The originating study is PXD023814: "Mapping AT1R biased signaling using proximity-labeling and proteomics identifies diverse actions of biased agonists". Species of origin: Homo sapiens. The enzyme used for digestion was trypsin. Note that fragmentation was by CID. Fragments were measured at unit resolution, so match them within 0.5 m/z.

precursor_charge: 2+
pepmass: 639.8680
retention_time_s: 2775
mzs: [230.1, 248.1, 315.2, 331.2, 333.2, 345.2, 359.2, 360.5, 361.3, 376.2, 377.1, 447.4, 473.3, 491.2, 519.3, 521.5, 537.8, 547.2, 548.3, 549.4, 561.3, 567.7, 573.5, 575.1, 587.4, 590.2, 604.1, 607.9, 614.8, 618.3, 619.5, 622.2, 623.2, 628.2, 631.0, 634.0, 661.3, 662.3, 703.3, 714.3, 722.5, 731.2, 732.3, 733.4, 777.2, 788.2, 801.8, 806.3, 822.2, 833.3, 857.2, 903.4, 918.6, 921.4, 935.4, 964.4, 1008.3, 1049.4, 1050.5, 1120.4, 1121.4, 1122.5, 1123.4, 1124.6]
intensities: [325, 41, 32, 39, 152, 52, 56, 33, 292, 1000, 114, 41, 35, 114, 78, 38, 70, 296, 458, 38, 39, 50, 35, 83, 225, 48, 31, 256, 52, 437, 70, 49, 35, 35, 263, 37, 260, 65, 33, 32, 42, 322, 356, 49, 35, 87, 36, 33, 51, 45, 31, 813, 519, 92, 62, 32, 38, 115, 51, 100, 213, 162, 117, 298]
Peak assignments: 331.2 y4++, 333.2 a1, 359.2 y1-NH3, 361.3 b1, 376.2 y1, 377.1 y1 isotope, 473.3 y2-H2O, 491.2 y2, 519.3 a2, 547.2 b2, 548.3 y3, 549.4 y3 isotope, 590.2 a3, 618.3 b3, 631.0 prec-H2O++, 661.3 y4, 662.3 y4 isotope, 731.2 b4, 732.3 y5, 733.4 y5 isotope, 788.2 b5, 903.4 b6, 918.6 y6
Best match: [+229.1629]-MWALGDK[+229.1629] [0.99]
Intensity explained: 64%; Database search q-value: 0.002; Observed mass: 1277.721 Da; Order not fixed by the main ion series: none